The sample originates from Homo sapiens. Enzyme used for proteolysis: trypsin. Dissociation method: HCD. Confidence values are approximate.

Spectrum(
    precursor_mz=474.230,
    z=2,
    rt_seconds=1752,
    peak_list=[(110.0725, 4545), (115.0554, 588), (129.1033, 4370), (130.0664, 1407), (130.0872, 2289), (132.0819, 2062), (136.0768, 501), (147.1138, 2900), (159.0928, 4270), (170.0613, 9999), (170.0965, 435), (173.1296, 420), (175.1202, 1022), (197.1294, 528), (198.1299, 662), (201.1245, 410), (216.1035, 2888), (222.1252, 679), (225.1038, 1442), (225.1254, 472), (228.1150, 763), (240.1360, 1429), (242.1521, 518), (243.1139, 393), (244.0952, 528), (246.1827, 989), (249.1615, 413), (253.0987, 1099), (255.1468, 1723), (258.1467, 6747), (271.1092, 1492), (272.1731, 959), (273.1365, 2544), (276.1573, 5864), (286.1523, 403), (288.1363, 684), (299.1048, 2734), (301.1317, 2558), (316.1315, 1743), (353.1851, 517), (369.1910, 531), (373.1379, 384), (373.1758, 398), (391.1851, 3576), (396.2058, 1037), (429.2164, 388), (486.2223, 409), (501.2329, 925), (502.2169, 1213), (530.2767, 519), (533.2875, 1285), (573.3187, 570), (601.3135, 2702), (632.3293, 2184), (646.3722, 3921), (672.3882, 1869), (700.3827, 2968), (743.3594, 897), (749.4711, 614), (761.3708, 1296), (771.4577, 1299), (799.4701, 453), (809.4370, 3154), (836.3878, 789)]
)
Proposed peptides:
* WEIQN[+0.9840]EK (confidence 0.99)
Calculated monoisotopic mass: 946.4396 Da
Explained intensity: 37%
Protein's organism: Homo sapiens
Neutral mass: 946.445 Da
Labelled peaks: 258.1467 = y2-H2O, 276.1573 = y2, 129.1033 = y1-H2O, 159.0928 = immonium W, 391.1851 = y3, 147.1138 = y1, 130.0872 = y1-NH3, 632.3293 = y5, 316.1315 = b2, 761.3708 = y6, 502.2169 = y4-NH3, 501.2329 = y4-H2O, 743.3594 = y6-H2O, 288.1363 = a2, 486.2223 = EIQN[+0.9840] internal, 373.1758 = y3-H2O, 429.2164 = b3, 373.1379 = QN[+0.9840]E internal